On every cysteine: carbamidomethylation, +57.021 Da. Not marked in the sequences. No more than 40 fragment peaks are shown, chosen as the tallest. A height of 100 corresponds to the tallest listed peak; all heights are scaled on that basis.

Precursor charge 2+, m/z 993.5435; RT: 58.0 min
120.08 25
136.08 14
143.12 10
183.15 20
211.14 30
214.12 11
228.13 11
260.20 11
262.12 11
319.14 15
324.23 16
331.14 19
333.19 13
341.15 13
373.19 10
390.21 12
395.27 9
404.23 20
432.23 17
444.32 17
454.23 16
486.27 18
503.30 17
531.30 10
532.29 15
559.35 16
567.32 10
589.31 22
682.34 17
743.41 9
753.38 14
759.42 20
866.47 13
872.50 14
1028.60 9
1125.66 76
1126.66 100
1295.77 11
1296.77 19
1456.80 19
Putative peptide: VGGFGLCGIPENLIDALLK
Match probability: 90%
Modifications: only the fixed ones
Molecular formula: C90H148N22O26S
Theoretical neutral mass: 1985.0656 Da
Source protein: Succinyl-CoA:3-ketoacid coenzyme A transferase 1, mitochondrial (OXCT1, P55809)
Position in protein: 61-79
Order taken from the database: V1-G3, F4-L6, G8-I9, E11-I14, A16-L17, L18-K19
What each peak is:
120.08 25 imm(F)
136.08 14 n/a
143.12 10 n/a
183.15 20 n/a
211.14 30 n/a
214.12 11 b3
228.13 11 n/a
260.20 11 y2
262.12 11 int(GGF)
319.14 15 int(GGFG)
324.23 16 n/a
331.14 19 int(GLC)
333.19 13 n/a
341.15 13 int(PEN)
373.19 10 n/a
390.21 12 n/a
395.27 9 n/a
404.23 20 n/a
432.23 17 n/a
444.32 17 y4
454.23 16 int(IPEN)
486.27 18 n/a
503.30 17 a6
531.30 10 b6
532.29 15 n/a
559.35 16 y5
567.32 10 int(PENLI)
589.31 22 n/a
682.34 17 int(PENLID)
743.41 9 n/a
753.38 14 n/a
759.42 20 n/a
866.47 13 n/a
872.50 14 n/a
1028.60 9 y9
1125.66 76 y10
1126.66 100 y10 13C
1295.77 11 y12
1296.77 19 n/a
1456.80 19 n/a

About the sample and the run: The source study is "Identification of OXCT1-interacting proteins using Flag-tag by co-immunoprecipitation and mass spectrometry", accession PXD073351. The sample under study is from Homo sapiens. Conditions of this sample: strain: Huh7; material: cells; extract: Flag immunoprecipitate, in-gel trypsin digest. Enzyme: trypsin. Setup: Q Exactive HF-X, HCD.